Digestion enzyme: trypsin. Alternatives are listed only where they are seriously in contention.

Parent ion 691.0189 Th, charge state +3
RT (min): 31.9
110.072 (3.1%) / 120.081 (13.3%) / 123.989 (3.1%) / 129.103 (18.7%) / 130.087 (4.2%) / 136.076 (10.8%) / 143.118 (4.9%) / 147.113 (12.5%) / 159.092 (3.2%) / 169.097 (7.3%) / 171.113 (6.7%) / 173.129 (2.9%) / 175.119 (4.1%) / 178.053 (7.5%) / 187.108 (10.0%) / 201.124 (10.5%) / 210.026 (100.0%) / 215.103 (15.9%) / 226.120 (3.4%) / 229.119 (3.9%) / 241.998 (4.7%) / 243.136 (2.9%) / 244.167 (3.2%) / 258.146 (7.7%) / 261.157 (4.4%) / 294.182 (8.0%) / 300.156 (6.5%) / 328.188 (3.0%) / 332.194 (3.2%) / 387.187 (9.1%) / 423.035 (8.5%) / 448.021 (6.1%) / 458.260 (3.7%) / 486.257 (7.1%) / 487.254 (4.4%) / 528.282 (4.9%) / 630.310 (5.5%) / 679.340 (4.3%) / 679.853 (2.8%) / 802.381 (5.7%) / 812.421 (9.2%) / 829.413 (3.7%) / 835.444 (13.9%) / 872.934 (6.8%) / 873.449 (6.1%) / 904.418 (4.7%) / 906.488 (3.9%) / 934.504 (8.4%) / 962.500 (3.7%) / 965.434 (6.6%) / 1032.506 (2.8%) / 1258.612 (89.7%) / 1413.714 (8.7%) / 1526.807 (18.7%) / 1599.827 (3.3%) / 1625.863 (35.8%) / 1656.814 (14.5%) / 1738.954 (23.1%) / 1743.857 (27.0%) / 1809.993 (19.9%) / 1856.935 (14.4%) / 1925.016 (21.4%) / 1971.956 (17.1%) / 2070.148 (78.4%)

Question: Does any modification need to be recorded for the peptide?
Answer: No.

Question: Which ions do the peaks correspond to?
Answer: 147.113 = y1 | 294.182 = y2 | 528.282 = y4 | 904.418 = y7 | 1032.506 = y8 | 1258.612 = y10 | 679.340 = y11^2 | 1599.827 = y13 | 1656.814 = y14 | 1743.857 = y15 | 1856.935 = y16 | 1971.956 = y17 | 215.103 = b2 | 328.188 = b3 | 129.103 = y1-H2O | 130.087 = y1-NH3 | 187.108 = a2 | 258.146 = internal ISG | 300.156 = internal GLE | 387.187 = internal SGLE | 120.081 = Imm-F | 136.076 = Imm-Y

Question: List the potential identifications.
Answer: VDISGLEVPEKFNDAYFK
Posterior probability: 99%
Other contenders: -

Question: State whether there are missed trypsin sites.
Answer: The number of missed sites is 1: after K11.